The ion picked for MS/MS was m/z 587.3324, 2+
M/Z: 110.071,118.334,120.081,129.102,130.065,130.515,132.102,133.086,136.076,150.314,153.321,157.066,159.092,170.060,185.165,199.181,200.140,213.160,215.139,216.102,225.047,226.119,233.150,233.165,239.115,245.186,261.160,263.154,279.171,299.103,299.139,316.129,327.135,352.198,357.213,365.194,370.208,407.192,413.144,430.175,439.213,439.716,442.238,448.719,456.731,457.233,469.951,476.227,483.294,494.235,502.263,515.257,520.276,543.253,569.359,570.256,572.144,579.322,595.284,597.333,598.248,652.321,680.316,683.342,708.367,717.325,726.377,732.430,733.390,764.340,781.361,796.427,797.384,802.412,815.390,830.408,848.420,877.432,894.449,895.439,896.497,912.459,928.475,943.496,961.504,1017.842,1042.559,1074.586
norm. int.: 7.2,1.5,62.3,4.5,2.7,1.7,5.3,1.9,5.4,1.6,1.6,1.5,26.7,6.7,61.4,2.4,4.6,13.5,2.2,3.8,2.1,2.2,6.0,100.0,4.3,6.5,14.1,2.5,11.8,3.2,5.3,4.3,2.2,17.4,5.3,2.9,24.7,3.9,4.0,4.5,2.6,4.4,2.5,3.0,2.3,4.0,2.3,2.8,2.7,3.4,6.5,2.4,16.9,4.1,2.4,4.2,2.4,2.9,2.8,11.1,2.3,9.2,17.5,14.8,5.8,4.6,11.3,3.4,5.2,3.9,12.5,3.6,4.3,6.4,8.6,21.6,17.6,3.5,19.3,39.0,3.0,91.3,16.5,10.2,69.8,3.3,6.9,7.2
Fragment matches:
mz,ion
132.10,y_1
279.17,y_2
442.24,y_3
733.39,y_5
848.42,y_6
961.50,y_7
1074.59,y_8
213.16,b_2
732.43,b_6
1042.56,b_8
261.16,y_2-H2O
830.41,y_6-H2O
943.50,y_7-H2O
185.17,a_2
357.21,internal-LDK
407.19,internal-DKY
520.28,internal-LDKY
570.26,internal-DKYY
120.08,imm F
136.08,imm Y
Candidate: VILDKYYFL
Confidence: high
Modified residues: none | Calculated monoisotopic mass: 1172.6481 Da | Mass error: +1.8 ppm | Explained intensity: 37% | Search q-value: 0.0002 | Protein: Transmembrane protease serine 4 (TMPRSS4, Q9NRS4) | Taxon: Homo sapiens | Neutral mass: 1172.650 Da

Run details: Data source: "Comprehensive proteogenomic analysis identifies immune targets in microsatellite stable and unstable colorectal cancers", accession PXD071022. The sample is from Homo sapiens. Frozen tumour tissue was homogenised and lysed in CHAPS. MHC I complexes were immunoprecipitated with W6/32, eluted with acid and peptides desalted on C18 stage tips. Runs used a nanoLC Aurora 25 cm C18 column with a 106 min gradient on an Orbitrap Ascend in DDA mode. The sample: material: primary tumor tissue (large intestine); clinical group: mucinous adenocarcinoma; extract: HLA class I peptides (W6/32 immunoprecipitation). Digestion protocol: none (no protease). Measurements were performed with Orbitrap Ascend as the instrument.